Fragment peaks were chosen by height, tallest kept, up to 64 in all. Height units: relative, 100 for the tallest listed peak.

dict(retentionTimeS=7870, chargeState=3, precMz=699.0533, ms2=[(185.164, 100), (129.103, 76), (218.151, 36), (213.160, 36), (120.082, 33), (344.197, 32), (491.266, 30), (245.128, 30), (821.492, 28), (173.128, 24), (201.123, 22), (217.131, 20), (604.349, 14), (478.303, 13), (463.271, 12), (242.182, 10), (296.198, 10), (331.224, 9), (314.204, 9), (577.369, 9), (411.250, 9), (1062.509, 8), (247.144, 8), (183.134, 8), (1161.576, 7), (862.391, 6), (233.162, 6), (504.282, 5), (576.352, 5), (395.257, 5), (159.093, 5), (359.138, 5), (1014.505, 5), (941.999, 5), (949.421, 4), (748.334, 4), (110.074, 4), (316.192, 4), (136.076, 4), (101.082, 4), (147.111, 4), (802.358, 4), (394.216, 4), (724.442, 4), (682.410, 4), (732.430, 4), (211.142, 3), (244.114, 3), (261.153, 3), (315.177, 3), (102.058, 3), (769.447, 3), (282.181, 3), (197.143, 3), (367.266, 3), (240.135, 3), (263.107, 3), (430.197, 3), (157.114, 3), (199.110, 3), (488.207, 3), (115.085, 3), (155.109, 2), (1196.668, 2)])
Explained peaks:
- 185.164: a2
- 218.151: y2
- 213.160: b2
- 120.082: imm. F
- 344.197: int PFV
- 491.266: int PFVF
- 245.128: int PF
- 821.492: y7
- 201.123: y2-NH3
- 217.131: int PF-CO
- 604.349: int PFVFI
- 478.303: y4
- 296.198: b3-H2O
- 314.204: b3
- 577.369: y5
- 411.250: y7²⁺
- 247.144: int FV
- 1161.576: b10
- 504.282: int KDFI
- 1014.505: b9
- 941.999: y16²⁺
- 724.442: y6
- 211.142: int IP
- 1196.668: y10
Peptide candidates:
1) LVTVNDEKDFIPFVFIKA (prob. 99%)
PTMs: none | Formula: C101H155N21O27 | Theoretical neutral mass: 2094.1401 Da | Precursor error: -1.0 ppm | Bonds covered: 10 of 17 | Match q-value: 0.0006 | Neutral mass: 2094.138 Da | Residues whose order the peaks leave open: L1-V2, V4-K8, F15-I16, K17-A18

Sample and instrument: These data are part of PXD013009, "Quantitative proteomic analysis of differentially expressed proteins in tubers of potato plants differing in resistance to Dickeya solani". The specimen is from Solanum tuberosum. The protease here was trypsin. Data acquired on Q Exactive.